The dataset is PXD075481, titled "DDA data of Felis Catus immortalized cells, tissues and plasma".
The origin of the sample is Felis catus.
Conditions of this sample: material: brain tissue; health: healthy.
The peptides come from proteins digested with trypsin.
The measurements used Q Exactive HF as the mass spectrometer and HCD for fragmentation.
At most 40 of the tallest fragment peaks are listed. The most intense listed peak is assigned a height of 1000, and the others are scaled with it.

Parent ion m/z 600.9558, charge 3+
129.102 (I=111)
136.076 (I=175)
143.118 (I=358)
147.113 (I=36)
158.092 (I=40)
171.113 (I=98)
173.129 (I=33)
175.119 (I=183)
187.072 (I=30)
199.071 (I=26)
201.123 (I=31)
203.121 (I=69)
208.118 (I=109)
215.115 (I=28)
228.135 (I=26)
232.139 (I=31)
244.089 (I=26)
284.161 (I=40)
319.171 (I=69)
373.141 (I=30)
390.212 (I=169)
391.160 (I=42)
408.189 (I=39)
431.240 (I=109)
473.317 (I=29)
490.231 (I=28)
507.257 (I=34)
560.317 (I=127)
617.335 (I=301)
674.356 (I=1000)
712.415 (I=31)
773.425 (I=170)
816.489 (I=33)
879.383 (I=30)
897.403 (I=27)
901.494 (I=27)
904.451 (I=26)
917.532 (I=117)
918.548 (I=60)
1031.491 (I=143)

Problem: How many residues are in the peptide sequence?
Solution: Residues: 18.

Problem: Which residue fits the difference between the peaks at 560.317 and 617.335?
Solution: The gap is 57.018, which matches glycine (G), residue mass 57.021.

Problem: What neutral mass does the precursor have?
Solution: The value is 1799.846 Da, the product of (m/z − 1.00728) and 3.

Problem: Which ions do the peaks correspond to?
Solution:
175.119: y(1) +R
232.139: y(2) +G
319.171: y(3) +S
390.212: y(4) +A
560.317: y(6) +GL
617.335: y(7) +G
674.356: y(8) +G
773.425: y(9) +V
904.451: y(10) +M
408.189: b(3) +R[Deamidated]SY
507.257: b(4) +V
897.403: b(8)
158.092: y(1)-NH3
215.115: y(2)-NH3
391.160: b(3)-NH3
490.231: b(4)-NH3
879.383: b(8)-H2O
143.118: internal GL-CO
171.113: internal GL
228.135: internal GGL
136.076: immonium Y

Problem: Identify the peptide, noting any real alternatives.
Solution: R[Deamidated]SYVSSSEMVGGGLASGR
Reliability: 90%